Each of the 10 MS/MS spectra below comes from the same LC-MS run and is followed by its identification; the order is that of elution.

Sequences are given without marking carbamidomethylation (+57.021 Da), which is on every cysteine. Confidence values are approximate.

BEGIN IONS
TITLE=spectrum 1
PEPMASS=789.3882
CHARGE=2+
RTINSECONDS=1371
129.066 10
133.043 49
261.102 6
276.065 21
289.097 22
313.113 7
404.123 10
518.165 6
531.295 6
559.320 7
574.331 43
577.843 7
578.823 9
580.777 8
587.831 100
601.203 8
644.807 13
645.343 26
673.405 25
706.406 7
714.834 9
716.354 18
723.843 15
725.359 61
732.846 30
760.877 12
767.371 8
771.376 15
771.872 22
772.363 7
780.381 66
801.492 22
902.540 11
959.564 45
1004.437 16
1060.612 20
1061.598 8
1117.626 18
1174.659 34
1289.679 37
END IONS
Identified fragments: {"b2": 129.066, "imm. C(cam)": 133.043, "a3": 261.102, "int(CD)": 276.065, "b3": 289.097, "b4": 404.123, "b6": 518.165, "y11²⁺": 559.320, "y5": 574.331, "y12-H2O²⁺": 578.823, "b12²⁺": 580.777, "y12²⁺": 587.831, "b7-H2O": 601.203, "b13²⁺": 644.807, "y13²⁺": 645.343, "y6": 673.405, "b15-H2O²⁺": 714.834, "y14-H2O²⁺": 716.354, "b15²⁺": 723.843, "y14²⁺": 725.359, "y15²⁺": 760.877, "prec-H2O²⁺": 780.381, "y7": 801.492, "y8": 902.540, "y9": 959.564, "b11": 1004.437, "y10": 1060.612, "y11": 1117.626, "y12": 1174.659, "y13": 1289.679}
Candidates:
- GACDGGTGTKVRQGTL (99%)
Modified residues: only the fixed ones; Monoisotopic mass: 1576.7628 Da; Share of listed intensity explained: 86%; Residues whose order the peaks leave open: G14-T15

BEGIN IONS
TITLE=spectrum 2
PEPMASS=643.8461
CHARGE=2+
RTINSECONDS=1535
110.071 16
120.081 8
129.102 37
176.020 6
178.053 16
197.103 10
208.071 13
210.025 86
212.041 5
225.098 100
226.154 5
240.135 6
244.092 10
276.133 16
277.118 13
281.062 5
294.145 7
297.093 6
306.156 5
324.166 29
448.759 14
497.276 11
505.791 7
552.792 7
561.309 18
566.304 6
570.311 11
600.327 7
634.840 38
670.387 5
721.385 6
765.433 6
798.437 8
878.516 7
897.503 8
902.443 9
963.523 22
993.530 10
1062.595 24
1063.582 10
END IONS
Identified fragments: {"imm. H": 110.071, "imm. F": 120.081, "a2": 197.103, "b2": 225.098, "int(DQ)": 244.092, "y2-H2O": 276.133, "y2-NH3": 277.118, "y2": 294.145, "b3-H2O": 306.156, "b3": 324.166, "b9²⁺": 497.276, "b10-NH3²⁺": 552.792, "b10²⁺": 561.309, "b5": 566.304, "y10²⁺": 600.327, "prec-H2O²⁺": 634.840, "y6": 721.385, "b7": 765.433, "b8": 878.516, "y8": 963.523, "y9": 1062.595}
Candidates:
- SHVNKKALDQF (99%)
Modified residues: none; Monoisotopic mass: 1285.6779 Da; Share of listed intensity explained: 58%; Residues whose order the peaks leave open: N4-K5, K6-A7

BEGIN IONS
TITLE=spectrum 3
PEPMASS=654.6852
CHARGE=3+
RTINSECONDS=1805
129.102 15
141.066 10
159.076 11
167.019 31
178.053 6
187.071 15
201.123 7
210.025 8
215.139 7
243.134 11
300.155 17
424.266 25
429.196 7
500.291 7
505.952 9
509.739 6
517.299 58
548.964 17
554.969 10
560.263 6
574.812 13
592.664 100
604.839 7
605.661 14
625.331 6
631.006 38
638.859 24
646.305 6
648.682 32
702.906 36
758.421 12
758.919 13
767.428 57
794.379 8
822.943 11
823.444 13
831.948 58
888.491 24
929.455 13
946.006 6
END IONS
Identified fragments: {"a2": 159.076, "b2": 187.071, "int(LE-CO)": 215.139, "int(LE)": 243.134, "b3": 300.155, "y7²⁺": 424.266, "b4": 429.196, "y9²⁺": 517.299, "y14³⁺": 554.969, "y10²⁺": 574.812, "y15³⁺": 592.664, "y16³⁺": 631.006, "y11²⁺": 638.859, "prec-H2O³⁺": 648.682, "y12²⁺": 702.906, "y13-H2O²⁺": 758.421, "y13-NH3²⁺": 758.919, "y13²⁺": 767.428, "y14-H2O²⁺": 822.943, "y14-NH3²⁺": 823.444, "y14²⁺": 831.948, "y15²⁺": 888.491, "b8": 929.455, "y16²⁺": 946.006}
Candidates:
- ADLEEKKDADRKRAIGF (99%)
Modified residues: none; Monoisotopic mass: 1961.0330 Da; Share of listed intensity explained: 79%; Residues whose order the peaks leave open: A9-D10, R11-F17

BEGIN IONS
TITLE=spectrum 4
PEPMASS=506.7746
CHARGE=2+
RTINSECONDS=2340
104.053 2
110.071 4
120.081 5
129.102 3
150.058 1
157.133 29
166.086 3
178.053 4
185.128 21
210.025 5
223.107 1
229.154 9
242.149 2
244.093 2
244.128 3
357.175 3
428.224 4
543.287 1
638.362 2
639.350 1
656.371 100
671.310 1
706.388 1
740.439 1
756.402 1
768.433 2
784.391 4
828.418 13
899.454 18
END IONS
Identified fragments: {"a2": 157.133, "b2": 185.128, "y2": 229.154, "b3": 242.149, "int(AGD)": 244.093, "b4": 357.175, "int(PRSS)": 428.224, "y6-H2O": 638.362, "y6-NH3": 639.350, "y6": 656.371, "a8": 756.402, "b8": 784.391, "y8": 828.418, "y9": 899.454}
Candidates:
- IAGDPRSSPL (99%)
Modified residues: none; Monoisotopic mass: 1011.5349 Da; Share of listed intensity explained: 85%; Residues whose order the peaks leave open: P5-S8, P9-L10

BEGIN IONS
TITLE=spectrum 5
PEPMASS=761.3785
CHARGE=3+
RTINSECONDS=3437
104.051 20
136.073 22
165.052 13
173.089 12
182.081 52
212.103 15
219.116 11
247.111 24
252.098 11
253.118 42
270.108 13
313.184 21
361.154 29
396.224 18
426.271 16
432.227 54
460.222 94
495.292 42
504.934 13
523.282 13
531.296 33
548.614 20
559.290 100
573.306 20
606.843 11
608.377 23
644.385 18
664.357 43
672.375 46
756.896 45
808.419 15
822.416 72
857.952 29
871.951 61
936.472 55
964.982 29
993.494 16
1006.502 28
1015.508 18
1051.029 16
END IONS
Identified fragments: {"imm. M": 104.051, "y1": 182.081, "y2": 253.118, "b11²⁺": 606.843, "b12²⁺": 664.357, "b14²⁺": 756.896, "b15²⁺": 822.416, "b16²⁺": 871.951, "b17²⁺": 936.472, "b18²⁺": 964.982, "b19-H2O²⁺": 1006.502, "b19²⁺": 1015.508, "b20²⁺": 1051.029}
Candidates:
- DRTRTGKGQVIDANMVEGTAY (90%)
Modified residues: none; Monoisotopic mass: 2281.1121 Da; Share of listed intensity explained: 40%; Residues whose order the peaks leave open: D1-I11, A13-N14

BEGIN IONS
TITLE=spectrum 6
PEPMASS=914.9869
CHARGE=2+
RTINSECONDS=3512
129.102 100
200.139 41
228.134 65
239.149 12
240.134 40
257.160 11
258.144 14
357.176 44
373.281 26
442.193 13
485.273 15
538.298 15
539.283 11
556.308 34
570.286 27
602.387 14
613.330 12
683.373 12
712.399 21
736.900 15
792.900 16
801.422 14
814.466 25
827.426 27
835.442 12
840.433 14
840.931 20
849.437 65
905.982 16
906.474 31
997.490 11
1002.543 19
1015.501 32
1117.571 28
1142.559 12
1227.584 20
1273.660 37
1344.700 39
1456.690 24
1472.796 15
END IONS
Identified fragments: {"a2": 200.139, "b2": 228.134, "int(EK-H2O)": 240.134, "int(QK)": 257.160, "int(EK)": 258.144, "b3": 357.176, "y3": 373.281, "int(PDTQ)": 442.193, "b4": 485.273, "b5-H2O": 538.298, "b5-NH3": 539.283, "b5": 556.308, "int(PDTQK)": 570.286, "y5": 602.387, "b6": 613.330, "int(PDTQKI)": 683.373, "b7": 712.399, "y14²⁺": 736.900, "b15²⁺": 792.900, "y15²⁺": 801.422, "y7": 814.466, "b8": 827.426, "b16-H2O²⁺": 840.433, "b16-NH3²⁺": 840.931, "b16²⁺": 849.437, "prec-H2O²⁺": 905.982, "prec-NH3²⁺": 906.474, "b10-H2O": 997.490, "y9": 1002.543, "b10": 1015.501, "y10": 1117.571, "b12": 1227.584, "y12": 1273.660, "y13": 1344.700, "b14": 1456.690, "y14": 1472.796}
Candidates:
- NLEKAGVDTSPDTQKIL (99%)
Modified residues: none; Monoisotopic mass: 1827.9578 Da; Share of listed intensity explained: 87%; Residues whose order the peaks leave open: N1-L2, T9-S10, P11-D12, T13-Q14

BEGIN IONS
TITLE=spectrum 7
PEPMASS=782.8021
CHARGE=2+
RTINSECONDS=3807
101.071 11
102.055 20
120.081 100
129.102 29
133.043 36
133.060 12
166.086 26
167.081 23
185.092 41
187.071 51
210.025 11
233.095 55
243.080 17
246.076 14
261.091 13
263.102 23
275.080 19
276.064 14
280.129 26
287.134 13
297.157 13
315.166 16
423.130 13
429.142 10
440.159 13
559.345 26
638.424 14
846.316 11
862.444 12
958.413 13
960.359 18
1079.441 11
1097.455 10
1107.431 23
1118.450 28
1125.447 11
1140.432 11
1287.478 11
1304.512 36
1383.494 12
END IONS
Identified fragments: {"a1": 102.055, "imm. F": 120.081, "imm. C(cam)": 133.043, "y1": 166.086, "int(GE)": 187.071, "a2": 233.095, "b2-H2O": 243.080, "b2": 261.091, "y2-NH3": 263.102, "int(CN)": 275.080, "y2": 280.129, "y3-NH3": 423.130, "b4-H2O": 429.142, "y3": 440.159, "b7-H2O": 846.316, "y8": 958.413, "b9-H2O": 960.359, "a10": 1097.455, "b10-H2O": 1107.431, "y9": 1118.450, "b10": 1125.447, "y11-NH3": 1287.478, "y11": 1304.512}
Candidates:
- EMGECTRGGFCNF (99%)
Modified residues: only the fixed ones; Monoisotopic mass: 1563.5905 Da; Share of listed intensity explained: 67%; Residues whose order the peaks leave open: E1-M2, G3-E4, T6-F10

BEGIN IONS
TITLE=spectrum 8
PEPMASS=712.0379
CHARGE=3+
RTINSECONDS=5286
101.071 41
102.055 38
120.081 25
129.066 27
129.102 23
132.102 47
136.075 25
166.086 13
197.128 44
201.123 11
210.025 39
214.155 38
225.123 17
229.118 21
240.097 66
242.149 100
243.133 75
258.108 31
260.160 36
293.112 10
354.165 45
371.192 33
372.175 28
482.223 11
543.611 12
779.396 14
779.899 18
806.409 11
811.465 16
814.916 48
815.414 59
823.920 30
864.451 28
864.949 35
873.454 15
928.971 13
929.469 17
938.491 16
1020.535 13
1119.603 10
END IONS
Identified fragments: {"a1": 101.071, "imm. E": 102.055, "y1": 132.102, "imm. Y": 136.075, "int(VE-CO)": 201.123, "a2": 214.155, "b2-NH3": 225.123, "int(VE)": 229.118, "int(EQ-H2O)": 240.097, "b2": 242.149, "y2-NH3": 243.133, "int(EQ)": 258.108, "y2": 260.160, "int(EY)": 293.112, "b3-NH3": 354.165, "b3": 371.192, "y3-NH3": 372.175, "b4-NH3": 482.223, "b13-H2O²⁺": 779.396, "b13-H2O²⁺ iso1": 779.899, "b14-H2O²⁺": 814.916, "b14-NH3²⁺": 815.414, "b14²⁺": 823.920, "b15-H2O²⁺": 864.451, "b15-NH3²⁺": 864.949, "b15²⁺": 873.454, "b16-H2O²⁺": 928.971, "b16-NH3²⁺": 929.469, "b8-NH3": 938.491}
Candidates:
- QLEQQSKLKEYEAAVEQL (90%)
Modified residues: none; Monoisotopic mass: 2133.0954 Da; Share of listed intensity explained: 80%; Residues whose order the peaks leave open: Q1-L2, Q4-A14

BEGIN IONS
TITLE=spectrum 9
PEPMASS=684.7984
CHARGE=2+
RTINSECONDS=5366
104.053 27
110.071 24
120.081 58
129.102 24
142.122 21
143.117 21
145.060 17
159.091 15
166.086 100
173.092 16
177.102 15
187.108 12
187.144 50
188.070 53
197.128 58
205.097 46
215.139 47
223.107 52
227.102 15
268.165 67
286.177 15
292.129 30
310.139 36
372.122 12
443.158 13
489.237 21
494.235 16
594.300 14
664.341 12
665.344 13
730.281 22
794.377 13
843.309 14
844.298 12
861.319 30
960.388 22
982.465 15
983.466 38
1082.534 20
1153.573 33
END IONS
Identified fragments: {"imm. M": 104.053, "imm. F": 120.081, "y1": 166.086, "y2-H2O": 205.097, "y2": 223.107, "int(VVS-H2O)": 268.165, "int(VVS)": 286.177, "y3-H2O": 292.129, "y3": 310.139, "b7": 730.281, "b8-H2O": 843.309, "b8-NH3": 844.298, "b8": 861.319, "b9": 960.388}
Candidates:
- TCGPNEAMVVSGF (99%)
Modified residues: only the fixed ones; Monoisotopic mass: 1367.5850 Da; Share of listed intensity explained: 47%; Residues whose order the peaks leave open: T1-A7

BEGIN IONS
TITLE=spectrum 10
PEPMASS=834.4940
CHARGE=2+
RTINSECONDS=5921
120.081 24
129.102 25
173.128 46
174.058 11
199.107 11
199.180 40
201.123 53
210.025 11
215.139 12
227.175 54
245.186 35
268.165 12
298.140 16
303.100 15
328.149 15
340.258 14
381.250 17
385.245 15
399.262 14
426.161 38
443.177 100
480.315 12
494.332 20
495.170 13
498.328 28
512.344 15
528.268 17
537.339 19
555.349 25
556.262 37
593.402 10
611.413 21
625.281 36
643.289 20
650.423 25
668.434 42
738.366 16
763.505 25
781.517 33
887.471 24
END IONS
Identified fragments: {"a2": 199.180, "b2": 227.175, "y2": 245.186, "int(GLP)": 268.165, "int(PTE)": 328.149, "b3": 340.258, "int(LTAV)": 385.245, "int(ILTA)": 399.262, "int(PTED)": 443.177, "b5-H2O": 494.332, "b5": 512.344, "int(PTEDI)": 556.262, "b6-H2O": 593.402, "b6": 611.413, "int(PTEDIS)": 643.289, "b7-H2O": 650.423, "b7": 668.434, "b8-H2O": 763.505, "b8": 781.517, "y8": 887.471}
Candidates:
- LILTAVGLPTEDISLL (90%)
Modified residues: none; Monoisotopic mass: 1666.9757 Da; Share of listed intensity explained: 56%; Residues whose order the peaks leave open: T4-A5, P9-S14

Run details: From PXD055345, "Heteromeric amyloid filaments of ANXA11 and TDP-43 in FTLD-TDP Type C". In terms of species, the sample is from Homo sapiens. Digestion enzyme: chymotrypsin. The instrument was Q Exactive Plus, and the fragmentation method was HCD.